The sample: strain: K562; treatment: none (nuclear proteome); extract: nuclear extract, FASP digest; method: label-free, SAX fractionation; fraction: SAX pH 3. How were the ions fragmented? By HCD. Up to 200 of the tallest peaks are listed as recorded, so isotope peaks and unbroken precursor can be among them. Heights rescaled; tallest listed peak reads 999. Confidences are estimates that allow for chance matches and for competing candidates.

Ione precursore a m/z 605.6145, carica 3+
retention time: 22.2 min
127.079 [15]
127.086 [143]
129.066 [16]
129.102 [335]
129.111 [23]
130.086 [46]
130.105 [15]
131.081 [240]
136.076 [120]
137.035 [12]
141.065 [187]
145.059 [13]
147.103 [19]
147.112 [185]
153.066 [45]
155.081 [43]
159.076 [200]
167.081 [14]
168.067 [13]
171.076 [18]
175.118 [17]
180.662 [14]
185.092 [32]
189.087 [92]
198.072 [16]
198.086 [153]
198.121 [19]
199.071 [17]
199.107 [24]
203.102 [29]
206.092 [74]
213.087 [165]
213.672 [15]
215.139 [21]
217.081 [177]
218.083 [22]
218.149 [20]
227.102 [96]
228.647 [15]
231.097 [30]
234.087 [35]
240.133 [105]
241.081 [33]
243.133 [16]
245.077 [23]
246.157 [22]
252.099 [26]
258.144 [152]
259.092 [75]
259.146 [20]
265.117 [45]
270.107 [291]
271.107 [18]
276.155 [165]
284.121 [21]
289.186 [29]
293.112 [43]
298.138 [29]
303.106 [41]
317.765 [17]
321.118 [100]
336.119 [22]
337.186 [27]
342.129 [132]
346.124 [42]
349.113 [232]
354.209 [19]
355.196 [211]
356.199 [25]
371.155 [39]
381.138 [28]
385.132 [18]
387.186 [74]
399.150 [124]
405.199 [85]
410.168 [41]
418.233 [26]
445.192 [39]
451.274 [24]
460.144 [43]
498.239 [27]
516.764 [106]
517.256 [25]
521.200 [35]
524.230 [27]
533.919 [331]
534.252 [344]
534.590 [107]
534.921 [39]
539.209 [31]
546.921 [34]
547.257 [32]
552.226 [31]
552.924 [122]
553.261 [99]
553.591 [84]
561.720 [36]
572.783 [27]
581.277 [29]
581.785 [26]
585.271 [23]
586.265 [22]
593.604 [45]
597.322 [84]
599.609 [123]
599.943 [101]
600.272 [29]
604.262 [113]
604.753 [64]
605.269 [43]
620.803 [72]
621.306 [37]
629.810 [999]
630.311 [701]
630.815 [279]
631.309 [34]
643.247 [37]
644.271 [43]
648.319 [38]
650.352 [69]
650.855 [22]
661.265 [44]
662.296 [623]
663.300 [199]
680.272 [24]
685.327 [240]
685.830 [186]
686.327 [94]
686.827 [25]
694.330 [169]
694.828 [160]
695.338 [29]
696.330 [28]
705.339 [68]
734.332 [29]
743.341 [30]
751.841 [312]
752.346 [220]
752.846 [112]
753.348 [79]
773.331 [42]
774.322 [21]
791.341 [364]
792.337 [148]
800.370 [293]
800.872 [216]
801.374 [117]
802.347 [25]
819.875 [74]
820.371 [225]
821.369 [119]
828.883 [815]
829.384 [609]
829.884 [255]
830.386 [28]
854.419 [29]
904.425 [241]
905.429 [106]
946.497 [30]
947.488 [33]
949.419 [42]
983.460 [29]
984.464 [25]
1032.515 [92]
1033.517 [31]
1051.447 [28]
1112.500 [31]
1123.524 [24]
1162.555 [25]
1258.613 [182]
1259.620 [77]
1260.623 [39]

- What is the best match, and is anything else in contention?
  GTGPDEPEKLEGAEEEK
ID confidence: secure

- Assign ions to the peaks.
  147.112 = y1; 276.155 = y2; 405.199 = y3; 203.102 = y3^2; 662.296 = y6; 791.341 = y7; 904.425 = y8; 1032.515 = y9; 516.764 = y9^2; 581.277 = y10^2; 1258.613 = y11; 629.810 = y11^2; 694.330 = y12^2; 751.841 = y13^2; 800.370 = y14^2; 533.919 = y14^3; 828.883 = y15^2; 552.924 = y15^3; 159.076 = b2; 129.102 = y1-18; 130.086 = y1-17; 258.144 = y2-18; 387.186 = y3-18; 773.331 = y7-18; 620.803 = y11-18^2; 685.327 = y12-18^2; 819.875 = y15-18^2; 820.371 = y15-17^2; 141.065 = b2-18; 198.086 = b3-18; 410.168 = b5-18; 539.209 = b6-18; 131.081 = a2; 599.609 = precursor-18^3; 127.086 = internal-GP-28; 129.066 = internal-GA; 155.081 = internal-GP; 185.092 = internal-PD-28; 199.107 = internal-EP-28; 213.087 = internal-PD; 215.139 = internal-LE-28; 217.081 = internal-DE-28; 227.102 = internal-EP; 231.097 = internal-EE-28; 241.081 = internal-EE-18; 243.133 = internal-LE; 245.077 = internal-DE; 259.092 = internal-EE; 270.107 = internal-GPD; 337.186 = internal-PEK-18; 342.129 = internal-PDE; 355.196 = internal-PEK; 371.155 = internal-TGPD; 399.150 = internal-GPDE; 597.322 = internal-PEKLE; 130.105 = y1-18+i; 218.083 = internal-DE-28+i; 259.146 = y2-18+i; 356.199 = internal-PEK+i; 534.252 = y14^3+i; 534.590 = y14^3+2i; 534.921 = y14^3+3i; 553.261 = y15^3+i; 553.591 = y15^3+2i; 599.943 = precursor-18^3+i; 600.272 = precursor-18^3+2i; 621.306 = y11-18^2+i; 630.311 = y11^2+i; 630.815 = y11^2+2i; 663.300 = y6+i; 685.830 = y12-18^2+i; 686.327 = y12-18^2+2i; 686.827 = y12-18^2+3i; 694.828 = y12^2+i; 752.346 = y13^2+i; 752.846 = y13^2+2i; 753.348 = y13^2+3i; 792.337 = y7+i; 800.872 = y14^2+i; 801.374 = y14^2+2i; 829.384 = y15^2+i; 829.884 = y15^2+2i; 830.386 = y15^2+3i; 905.429 = y8+i; 1033.517 = y9+i; 1259.620 = y11+i; 1260.623 = y11+2i